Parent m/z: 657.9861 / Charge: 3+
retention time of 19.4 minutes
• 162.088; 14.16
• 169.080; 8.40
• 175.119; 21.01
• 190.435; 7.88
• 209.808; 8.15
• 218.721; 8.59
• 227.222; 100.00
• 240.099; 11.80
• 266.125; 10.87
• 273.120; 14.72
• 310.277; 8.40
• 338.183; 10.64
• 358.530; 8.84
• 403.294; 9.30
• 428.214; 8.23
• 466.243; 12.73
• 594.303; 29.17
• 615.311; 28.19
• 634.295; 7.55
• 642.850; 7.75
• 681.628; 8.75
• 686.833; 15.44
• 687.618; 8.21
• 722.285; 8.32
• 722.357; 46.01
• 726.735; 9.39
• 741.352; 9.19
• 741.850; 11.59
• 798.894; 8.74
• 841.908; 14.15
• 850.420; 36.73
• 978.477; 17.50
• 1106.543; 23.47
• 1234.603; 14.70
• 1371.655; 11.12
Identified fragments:
175.119  y1
266.125  QH internal
273.120  b3
338.183  y2
466.243  y3
594.303  y4
722.357  y5
741.850  y11-NH3²⁺
841.908  y13-NH3²⁺
850.420  y6
978.477  y7
1106.543  y8
1234.603  y9
1371.655  y10
Putative peptide: SGQSLQHQQQQQQQYR [99%]
Modified residues: none
Molecular formula: C80H126N30O29
Mass error: +2.9 ppm
Intensity explained: 47%
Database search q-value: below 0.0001
Measured neutral mass: 1970.936 Da
Stretches of unproven order: S1-Q3, S4-Q6

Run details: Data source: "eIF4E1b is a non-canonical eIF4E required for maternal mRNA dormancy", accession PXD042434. Sample origin: Danio rerio. Enzymatic digestion was performed using trypsin. The fragments were produced by HCD.